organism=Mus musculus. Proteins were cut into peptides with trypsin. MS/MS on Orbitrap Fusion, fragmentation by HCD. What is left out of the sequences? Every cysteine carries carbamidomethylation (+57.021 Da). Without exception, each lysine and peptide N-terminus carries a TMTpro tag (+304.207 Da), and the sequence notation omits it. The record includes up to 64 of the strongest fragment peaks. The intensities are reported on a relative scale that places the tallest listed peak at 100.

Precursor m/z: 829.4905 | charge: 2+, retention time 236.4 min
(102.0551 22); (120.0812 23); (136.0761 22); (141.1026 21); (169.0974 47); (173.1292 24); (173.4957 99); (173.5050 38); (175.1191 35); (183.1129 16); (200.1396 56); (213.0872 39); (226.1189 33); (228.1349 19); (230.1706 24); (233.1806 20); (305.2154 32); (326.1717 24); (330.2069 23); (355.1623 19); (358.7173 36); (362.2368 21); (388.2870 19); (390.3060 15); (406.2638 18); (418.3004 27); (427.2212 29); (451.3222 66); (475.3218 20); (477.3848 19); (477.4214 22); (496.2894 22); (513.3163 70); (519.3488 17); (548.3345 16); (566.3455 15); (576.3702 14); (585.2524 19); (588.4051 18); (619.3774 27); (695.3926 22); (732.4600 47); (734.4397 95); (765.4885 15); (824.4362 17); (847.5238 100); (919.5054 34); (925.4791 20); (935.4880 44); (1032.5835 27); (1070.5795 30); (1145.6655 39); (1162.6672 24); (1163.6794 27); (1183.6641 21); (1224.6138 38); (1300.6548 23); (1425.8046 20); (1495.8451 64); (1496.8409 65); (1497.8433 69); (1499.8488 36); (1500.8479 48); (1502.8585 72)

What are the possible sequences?
GLLGCNIIPLQR 0.99

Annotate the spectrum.
y4 513.3163
b8 1145.6655
y1 175.1191
b6 919.5054
whole tag 305.2154
y9 1070.5795
b7 1032.5835
y4-NH3 496.2894
b1 362.2368
y10 1183.6641
b2 475.3218
b3 588.4051

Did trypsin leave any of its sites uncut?
Missed sites: 0.

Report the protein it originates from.
26S proteasome non-ATPase regulatory subunit 9 (Psmd9, Q9CR00), residues 211 to 222.

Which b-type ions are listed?
b1, b2, b3, b6, b7 and b8.